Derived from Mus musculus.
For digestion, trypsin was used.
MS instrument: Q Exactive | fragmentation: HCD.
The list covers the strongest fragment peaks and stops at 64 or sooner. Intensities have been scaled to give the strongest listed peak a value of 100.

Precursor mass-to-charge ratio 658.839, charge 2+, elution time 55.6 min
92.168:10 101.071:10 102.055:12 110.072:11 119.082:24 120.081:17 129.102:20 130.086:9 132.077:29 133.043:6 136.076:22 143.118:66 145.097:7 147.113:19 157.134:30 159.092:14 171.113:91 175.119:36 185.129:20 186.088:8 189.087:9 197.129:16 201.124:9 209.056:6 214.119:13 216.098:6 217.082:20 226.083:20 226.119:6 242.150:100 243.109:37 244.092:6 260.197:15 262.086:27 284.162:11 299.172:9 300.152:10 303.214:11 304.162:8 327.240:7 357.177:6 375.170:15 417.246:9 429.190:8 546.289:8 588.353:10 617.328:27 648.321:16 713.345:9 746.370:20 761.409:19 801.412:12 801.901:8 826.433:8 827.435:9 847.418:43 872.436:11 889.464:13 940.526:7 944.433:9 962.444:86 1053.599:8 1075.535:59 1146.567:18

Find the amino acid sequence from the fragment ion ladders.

Since the precursor at m/z 658.839 has charge 2+, its neutral mass is 1315.663 Da.

y ladder, starting at 19.018 for water plus a proton, read from the C-terminus:
y1 175.119: +156.101 = R
y2 304.162: +129.043 = E
y3 417.246: +113.084 = L/I
y4 546.289: +129.043 = E
y5 617.328: +71.039 = A
y6 746.370: +129.042 = E
y7 847.418: +101.048 = T
y8 962.444: +115.026 = D
y9 1075.535: +113.091 = L/I
y10 1146.567: +71.032 = A
MH+ - last y ion: 170.10 = possibly A + V, or G + L/I

b-ion ladder, read starting at the N-terminus, from a single proton (1.007):
b2 171.113: +170.106 = possibly A + V, or G + L/I
b3 242.150: +71.037 = A

That gives [170.106]ALDTEAELER; these steps do not settle the rest. L = Leu or Ile.

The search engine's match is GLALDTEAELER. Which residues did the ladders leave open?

The gap of 170.106 is GL, calculated 170.106.
Calculated mass 1315.662 Da; observed 1315.663 Da.

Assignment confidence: 0.99
Identified fragments: 242.15 is b3, 171.11 is b2, 962.44 is y8, 143.12 is a2, 1075.54 is y9, 847.42 is y7, 175.12 is y1, 157.13 is int(LA-CO), 617.33 is y5, 185.13 is int(LA), 746.37 is y6, 217.08 is int(DT), 1146.57 is y10, 102.06 is E immonium, 944.43 is y8-H2O, 189.09 is int(DT-CO), 417.25 is y3, 304.16 is y2, 546.29 is y4
Probably co-isolated: NQWQLSADDLK, 2+, precursor 659.32. Ions: 147.11 is y1, 243.11 is b2, 260.20 is y2, 429.19 is b3, 648.32 is y6, 761.41 is y7, 889.46 is y8